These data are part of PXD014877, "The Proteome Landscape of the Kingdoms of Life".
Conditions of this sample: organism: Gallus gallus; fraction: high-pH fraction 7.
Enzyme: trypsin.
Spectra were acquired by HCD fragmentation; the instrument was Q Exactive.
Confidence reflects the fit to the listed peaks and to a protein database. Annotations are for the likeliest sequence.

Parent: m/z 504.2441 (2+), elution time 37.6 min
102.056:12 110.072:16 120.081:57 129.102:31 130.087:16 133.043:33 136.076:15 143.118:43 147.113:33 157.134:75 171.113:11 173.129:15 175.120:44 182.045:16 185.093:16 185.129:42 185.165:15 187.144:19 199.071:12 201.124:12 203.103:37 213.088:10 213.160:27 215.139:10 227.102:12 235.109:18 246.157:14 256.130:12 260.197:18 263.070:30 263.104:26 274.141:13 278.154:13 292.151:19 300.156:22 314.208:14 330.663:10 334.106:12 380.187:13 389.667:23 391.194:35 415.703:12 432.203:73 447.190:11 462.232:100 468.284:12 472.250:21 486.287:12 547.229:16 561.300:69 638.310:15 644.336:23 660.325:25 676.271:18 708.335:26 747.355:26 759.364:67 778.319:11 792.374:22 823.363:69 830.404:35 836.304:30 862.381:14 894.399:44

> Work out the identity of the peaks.
175.120 y1, 391.194 y3, 462.232 y4, 561.300 y5, 708.335 y6, 823.363 y7, 894.399 y8, 185.129 b2, 300.156 b3, 447.190 b4, 644.336 y6-CH4SO, 759.364 y7-CH4SO, 830.404 y8-CH4SO, 157.134 a2, 472.250 precursor-CH4SO++, 334.106 int ADM(+15.99), 102.056 imm(E)

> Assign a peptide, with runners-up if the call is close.
1. LADM(+15.99)VASER [confident]

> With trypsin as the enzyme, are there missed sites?
No, none.

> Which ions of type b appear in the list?
b2, b3 and b4.